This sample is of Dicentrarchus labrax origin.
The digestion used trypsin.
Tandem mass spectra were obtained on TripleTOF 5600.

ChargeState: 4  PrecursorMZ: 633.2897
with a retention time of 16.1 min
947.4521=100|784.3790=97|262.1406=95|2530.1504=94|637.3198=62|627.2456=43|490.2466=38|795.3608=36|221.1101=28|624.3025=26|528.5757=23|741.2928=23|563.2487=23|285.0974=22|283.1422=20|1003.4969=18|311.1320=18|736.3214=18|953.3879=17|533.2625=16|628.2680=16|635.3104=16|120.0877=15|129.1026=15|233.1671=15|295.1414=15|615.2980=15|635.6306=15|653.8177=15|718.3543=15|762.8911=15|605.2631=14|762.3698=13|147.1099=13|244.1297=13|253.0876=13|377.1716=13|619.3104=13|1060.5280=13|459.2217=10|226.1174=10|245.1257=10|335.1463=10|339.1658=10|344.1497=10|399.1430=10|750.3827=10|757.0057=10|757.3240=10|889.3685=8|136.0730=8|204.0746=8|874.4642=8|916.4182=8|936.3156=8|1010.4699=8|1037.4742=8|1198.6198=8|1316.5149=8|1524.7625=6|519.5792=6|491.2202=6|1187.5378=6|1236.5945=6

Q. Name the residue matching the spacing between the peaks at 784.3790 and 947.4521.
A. A difference of 163.0731 is observed; it matches tyrosine (Y), residue mass 163.0633.

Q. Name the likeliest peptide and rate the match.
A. M[Oxidation]HNIDNPDKHDHIYFFLDDK
Confidence: very high

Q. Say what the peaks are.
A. 129.1026 is y1-H2O, 136.0730 is Y immonium, 147.1099 is y1, 244.1297 is y2-H2O, 262.1406 is y2, 285.0974 is b2, 295.1414 is internal FF, 335.1463 is b3-CH4SO, 377.1716 is y3, 399.1430 is b3, 490.2466 is y4, 528.5757 is b13 3+, 619.3104 is y5-H2O, 627.2456 is b5, 635.3104 is y15 3+, 637.3198 is y5, 741.2928 is b6, 757.0057 is b18 3+, 784.3790 is y6, 795.3608 is b19 3+, 947.4521 is y7, 953.3879 is b8, 1060.5280 is y8, 1316.5149 is b11-NH3, 2530.1504 is parent

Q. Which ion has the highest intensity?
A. The identity of the m/z 947.4521 peak is y7: the last 7 residues (YFFLDDK), charge 1+.

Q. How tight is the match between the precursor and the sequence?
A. Theory gives m/z 633.2919; the error is then -3.4 ppm.

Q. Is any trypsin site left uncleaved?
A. Missed cleavage count: 1; located after K9.

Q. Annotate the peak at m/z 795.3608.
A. At m/z 795.3608: b19 3+, corresponding to the first 19 residues (MHNIDNPDKHDHIYFFLDD), charge 3+.